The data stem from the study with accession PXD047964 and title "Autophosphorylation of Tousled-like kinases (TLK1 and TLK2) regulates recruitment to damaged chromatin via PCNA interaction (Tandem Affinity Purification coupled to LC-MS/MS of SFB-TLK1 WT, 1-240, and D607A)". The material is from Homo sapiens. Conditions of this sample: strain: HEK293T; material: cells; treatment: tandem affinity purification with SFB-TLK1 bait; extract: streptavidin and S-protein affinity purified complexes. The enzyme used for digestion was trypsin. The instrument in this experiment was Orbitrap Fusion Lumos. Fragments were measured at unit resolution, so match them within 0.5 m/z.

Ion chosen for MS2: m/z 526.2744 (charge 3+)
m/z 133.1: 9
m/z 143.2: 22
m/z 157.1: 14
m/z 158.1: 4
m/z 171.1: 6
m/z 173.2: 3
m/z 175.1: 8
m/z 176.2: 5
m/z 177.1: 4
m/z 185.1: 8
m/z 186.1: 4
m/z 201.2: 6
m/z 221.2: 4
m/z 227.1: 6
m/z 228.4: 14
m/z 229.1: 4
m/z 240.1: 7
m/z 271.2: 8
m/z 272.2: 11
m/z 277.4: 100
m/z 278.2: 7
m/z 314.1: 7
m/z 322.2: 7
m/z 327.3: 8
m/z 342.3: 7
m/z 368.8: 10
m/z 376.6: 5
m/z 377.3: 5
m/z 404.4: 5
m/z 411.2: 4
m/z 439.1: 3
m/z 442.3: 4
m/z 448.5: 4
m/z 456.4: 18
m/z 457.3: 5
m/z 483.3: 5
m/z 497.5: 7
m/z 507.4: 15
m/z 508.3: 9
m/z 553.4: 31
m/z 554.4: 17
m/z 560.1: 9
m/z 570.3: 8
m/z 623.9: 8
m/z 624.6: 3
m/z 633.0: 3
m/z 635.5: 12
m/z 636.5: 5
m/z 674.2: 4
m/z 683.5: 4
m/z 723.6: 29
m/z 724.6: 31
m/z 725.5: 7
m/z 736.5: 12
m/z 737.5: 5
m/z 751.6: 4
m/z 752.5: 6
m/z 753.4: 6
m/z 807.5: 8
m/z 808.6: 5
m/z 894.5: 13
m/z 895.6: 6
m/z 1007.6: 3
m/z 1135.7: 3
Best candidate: SPEQQLSATQK(+57.02)FR 90%
Mods: carbamidomethylation on K11
Molecular formula: C67H109N21O23
Calculated monoisotopic mass: 1575.8005 Da
Matched intensity: 32%
Bond coverage: 11 of 12
Protein match: Importin subunit alpha-5 (KPNA1, P52294)
Protein positions: 95-107
Species: Homo sapiens
Measured neutral mass: 1575.801 Da
Residues the ladder does not order: S1-P2
Fragment assignments: y1 (175.1); y2 (322.2); y3 (507.4); y4 (635.5); y5 (736.5); y5^2 (368.8); y6 (807.5); y6^2 (404.4); y7 (894.5); y8 (1007.6); y9 (1135.7); b2 (185.1); b3 (314.1); b4 (442.3); b5 (570.3); b6 (683.5); b6^2 (342.3); b5-NH3 (553.4); a2 or y1-H2O (157.1); y4 iso1 (636.5); y5 iso1 (737.5); y6 iso1 (808.6); y7 iso1 (895.6)